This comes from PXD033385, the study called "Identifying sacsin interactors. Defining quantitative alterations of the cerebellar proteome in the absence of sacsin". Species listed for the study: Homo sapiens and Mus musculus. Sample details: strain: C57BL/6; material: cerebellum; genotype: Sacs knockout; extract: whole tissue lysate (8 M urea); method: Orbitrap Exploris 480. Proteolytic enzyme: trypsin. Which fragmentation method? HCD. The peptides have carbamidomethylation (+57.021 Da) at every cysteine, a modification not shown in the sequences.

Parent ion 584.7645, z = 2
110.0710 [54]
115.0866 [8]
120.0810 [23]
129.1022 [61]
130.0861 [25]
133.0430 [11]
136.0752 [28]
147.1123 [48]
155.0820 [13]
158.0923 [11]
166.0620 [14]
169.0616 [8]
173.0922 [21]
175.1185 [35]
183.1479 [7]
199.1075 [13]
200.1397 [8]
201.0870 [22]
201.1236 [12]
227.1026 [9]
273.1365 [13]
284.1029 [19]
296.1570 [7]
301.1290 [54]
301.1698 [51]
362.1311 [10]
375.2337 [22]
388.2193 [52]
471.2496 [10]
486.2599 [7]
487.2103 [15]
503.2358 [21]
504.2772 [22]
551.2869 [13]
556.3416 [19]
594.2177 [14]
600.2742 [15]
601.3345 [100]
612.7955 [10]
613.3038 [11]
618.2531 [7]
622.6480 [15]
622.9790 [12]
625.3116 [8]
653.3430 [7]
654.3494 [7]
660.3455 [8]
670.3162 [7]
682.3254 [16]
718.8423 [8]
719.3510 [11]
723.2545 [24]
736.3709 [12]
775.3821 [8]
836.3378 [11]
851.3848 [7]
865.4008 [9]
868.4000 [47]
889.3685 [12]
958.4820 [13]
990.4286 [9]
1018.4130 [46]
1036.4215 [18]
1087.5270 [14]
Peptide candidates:
* YHWMYPGSK, probability 99%
Modified residues: none; Chemical formula: C56H73N13O13S; Theoretical neutral mass: 1167.5172 Da; Mass error: -2.3 ppm; Explained intensity: 37%; Neutral mass: 1167.514 Da
Fragment assignments:
110.0710 [54] Imm-H
115.0866 [8] ?
120.0810 [23] ?
129.1022 [61] y1-18
130.0861 [25] y1-17
133.0430 [11] ?
136.0752 [28] Imm-Y
147.1123 [48] y1
155.0820 [13] ?
158.0923 [11] ?
166.0620 [14] ?
169.0616 [8] ?
173.0922 [21] ?
175.1185 [35] ?
183.1479 [7] ?
199.1075 [13] ?
200.1397 [8] ?
201.0870 [22] ?
201.1236 [12] ?
227.1026 [9] ?
273.1365 [13] a2
284.1029 [19] ?
296.1570 [7] ?
301.1290 [54] b2
301.1698 [51] ?
362.1311 [10] ?
375.2337 [22] ?
388.2193 [52] y4
471.2496 [10] ?
486.2599 [7] ?
487.2103 [15] b3
503.2358 [21] y8(2+)
504.2772 [22] ?
551.2869 [13] y5
556.3416 [19] ?
594.2177 [14] ?
600.2742 [15] ?
601.3345 [100] ?
612.7955 [10] ?
613.3038 [11] ?
618.2531 [7] b4
622.6480 [15] ?
622.9790 [12] ?
625.3116 [8] ?
653.3430 [7] ?
654.3494 [7] ?
660.3455 [8] ?
670.3162 [7] ?
682.3254 [16] y6
718.8423 [8] ?
719.3510 [11] ?
723.2545 [24] ?
736.3709 [12] ?
775.3821 [8] ?
836.3378 [11] ?
851.3848 [7] y7-17
865.4008 [9] ?
868.4000 [47] y7
889.3685 [12] ?
958.4820 [13] ?
990.4286 [9] ?
1018.4130 [46] ?
1036.4215 [18] ?
1087.5270 [14] ?